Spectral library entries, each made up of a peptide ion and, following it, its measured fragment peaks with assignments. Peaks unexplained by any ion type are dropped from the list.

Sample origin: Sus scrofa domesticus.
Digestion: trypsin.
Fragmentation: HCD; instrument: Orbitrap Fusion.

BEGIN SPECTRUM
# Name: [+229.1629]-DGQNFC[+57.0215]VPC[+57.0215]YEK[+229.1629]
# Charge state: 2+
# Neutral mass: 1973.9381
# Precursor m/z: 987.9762
120.081/2(Imm-F) 230.170/72(cleaved tag) 258.090/4(PC[+57.0215] internal) 345.197/98(b1) 376.275/43(y1)
402.218/6(b2) 421.154/2(PC[+57.0215]Y internal) 502.282/5(a3) 505.318/11(y2) 530.277/8(b3)
550.198/4(PC[+57.0215]YE internal) 616.324/4(a4) 644.319/16(b4) 668.381/14(y3) 763.393/10(a5)
791.388/14(b5) 828.411/6(y4) 907.452/2(y5-H2O) 923.423/17(a6) 925.463/100(y5)
934.394/4(b6-NH3) 951.417/33(b6) 978.972/3(p-H2O²⁺) 979.465/7(p-NH3²⁺) 1022.490/13(a7)
1024.529/10(y6) 1050.485/19(b7) 1184.561/7(y7) 1630.760/2(y11)
END SPECTRUM
Conf.: almost certain, 99%

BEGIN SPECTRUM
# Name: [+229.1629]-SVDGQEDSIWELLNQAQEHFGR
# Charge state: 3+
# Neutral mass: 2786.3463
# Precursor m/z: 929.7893
102.055/5(Imm-E) 110.071/8(Imm-H) 120.081/6(Imm-F) 159.092/100(Imm-W) 175.119/10(y1)
230.170/19(cleaved tag) 232.140/18(y2) 243.109/6(NQ internal) 285.134/5(HF internal) 288.134/7(WE-CO internal)
316.129/27(WE internal) 317.202/9(b1) 379.209/21(y3) 416.270/16(b2) 429.213/8(IWE internal)
499.241/6(y4-NH3) 516.268/31(y4) 531.298/49(b3) 588.318/14(b4) 645.310/15(y5)
688.382/9(a5) 716.377/46(b5) 756.345/6(y6-NH3) 773.368/18(y6) 844.405/34(y7)
955.440/9(y8-NH3) 960.446/41(b7) 972.463/19(y8) 1019.485/6(a8) 1029.467/41(b8-H2O)
1047.477/57(b8) 1069.479/11(y9-NH3) 1086.506/45(y9) 1132.566/11(a9) 1142.551/14(b9-H2O)
1160.560/48(b9) 1199.589/26(y10) 1312.672/11(y11) 1346.633/6(b10) 1441.714/8(y12)
END SPECTRUM
Conf.: almost certain, 99%

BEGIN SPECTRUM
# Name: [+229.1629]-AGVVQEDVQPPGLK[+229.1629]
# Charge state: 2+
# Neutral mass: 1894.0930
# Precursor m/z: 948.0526
228.134/2(VQ internal) 230.170/45(cleaved tag) 273.212/8(a1) 301.207/14(b1) 330.234/2(a2)
358.228/13(b2) 365.218/3(PPGL internal) 373.135/3(QED internal) 376.275/25(y1) 429.302/15(a3)
457.297/34(b3) 472.203/3(VQED internal) 489.359/7(y2) 528.370/4(y3-H2O) 546.381/10(y3)
556.365/22(b4) 643.433/27(y4) 656.429/2(a5) 684.423/11(b5) 740.486/100(y5)
785.474/3(a6) 813.465/9(b6) 851.520/10(y6-NH3) 868.543/3(y6) 911.467/1(b7-NH3)
928.492/42(b7) 939.050/3(p-H2O²⁺) 939.544/6(p-NH3²⁺) 967.610/4(y7) 999.565/3(a8)
1027.560/17(b8) 1082.636/2(y8) 1127.625/4(a9) 1155.617/24(b9) 1211.681/2(y9)
1339.734/2(y10)
END SPECTRUM
Conf.: almost certain, 99%

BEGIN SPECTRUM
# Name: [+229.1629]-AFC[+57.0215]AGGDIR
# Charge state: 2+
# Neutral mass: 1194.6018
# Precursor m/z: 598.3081
120.081/3(Imm-F) 158.092/6(y1-NH3) 175.119/27(y1) 230.170/36(cleaved tag) 271.176/7(y2-NH3)
273.212/8(a1) 288.203/100(y2) 301.207/16(b1) 308.106/2(FC[+57.0215] internal) 420.281/4(a2)
448.275/9(b2) 580.310/4(a3) 608.305/10(b3) 679.342/5(b4) 736.362/4(b5)
748.339/3(y7) 793.386/4(b6) 895.406/4(y8) 908.411/46(b7)
END SPECTRUM
Conf.: almost certain, 99%